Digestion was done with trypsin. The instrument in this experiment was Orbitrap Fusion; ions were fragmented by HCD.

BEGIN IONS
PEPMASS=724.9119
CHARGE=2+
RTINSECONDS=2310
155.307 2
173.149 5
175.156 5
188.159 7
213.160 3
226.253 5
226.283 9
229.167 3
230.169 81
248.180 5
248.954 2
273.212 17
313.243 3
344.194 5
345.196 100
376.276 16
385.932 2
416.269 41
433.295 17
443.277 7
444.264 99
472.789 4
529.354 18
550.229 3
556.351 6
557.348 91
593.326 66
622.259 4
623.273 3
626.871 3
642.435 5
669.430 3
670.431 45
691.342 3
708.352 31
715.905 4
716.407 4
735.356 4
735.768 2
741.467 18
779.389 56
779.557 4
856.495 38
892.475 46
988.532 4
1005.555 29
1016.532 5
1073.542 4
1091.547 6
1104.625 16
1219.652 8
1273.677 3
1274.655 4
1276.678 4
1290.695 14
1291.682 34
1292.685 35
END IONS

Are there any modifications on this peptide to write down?
Yes, the peptide is modified: a TMT 6/10/11-plex tag on the N-terminus, carbamidomethylation on C7 and a TMT 6/10/11-plex tag on K9.

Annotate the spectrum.
int(VI) 213.160
intact tag 230.169
b1 345.196
y1 376.276
a2 416.269
y2 433.295
b2 444.264
a3 529.354
b3 557.348
y3 593.326
a4 642.435
b4 670.431
y4 708.352
prec-H2O++ 715.905
prec-H2O++ isotope 716.407
b5 741.467
y5 779.389
b6 856.495
y6 892.475
y7-NH3 988.532
y7 1005.555
b7 1016.532
b8 1073.542
y8 1104.625

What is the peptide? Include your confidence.
1. [+229.1629]-DVIIADC[+57.0215]GK[+229.1629]	99%